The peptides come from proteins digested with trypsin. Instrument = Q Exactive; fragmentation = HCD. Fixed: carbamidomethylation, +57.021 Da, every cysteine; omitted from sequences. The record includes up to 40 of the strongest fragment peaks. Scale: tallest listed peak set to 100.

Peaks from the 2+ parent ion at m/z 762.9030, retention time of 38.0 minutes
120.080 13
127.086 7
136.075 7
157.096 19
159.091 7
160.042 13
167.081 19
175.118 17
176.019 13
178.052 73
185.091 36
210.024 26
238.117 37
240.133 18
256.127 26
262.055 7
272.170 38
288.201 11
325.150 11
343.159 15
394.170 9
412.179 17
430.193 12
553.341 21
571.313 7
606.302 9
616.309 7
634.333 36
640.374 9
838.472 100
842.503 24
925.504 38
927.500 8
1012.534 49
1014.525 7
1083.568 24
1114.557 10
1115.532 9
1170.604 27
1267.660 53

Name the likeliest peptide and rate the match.
GSIPSASSPTSPALPR (secure, 99%)

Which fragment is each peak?
157.096 int. PS-CO, 167.081 int. PS-H2O, 175.118 y1, 185.091 int. PS, 238.117 int. PSA-H2O, 240.133 b3-H2O, 256.127 int. PSA, 272.170 y2, 343.159 int. PSAS, 430.193 int. PSASS, 553.341 y5, 634.333 y13++, 640.374 y6, 838.472 y8, 925.504 y9, 1012.534 y10, 1083.568 y11, 1170.604 y12, 1267.660 y13

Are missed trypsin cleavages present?
No site was missed.

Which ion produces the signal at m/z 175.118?
m/z 175.118 is labelled y1, which refers to the last residue (R), charge 1+.

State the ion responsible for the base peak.
Ion: y8. m/z: 838.472. Corresponds to the last 8 residues (PTSPALPR), charge 1+.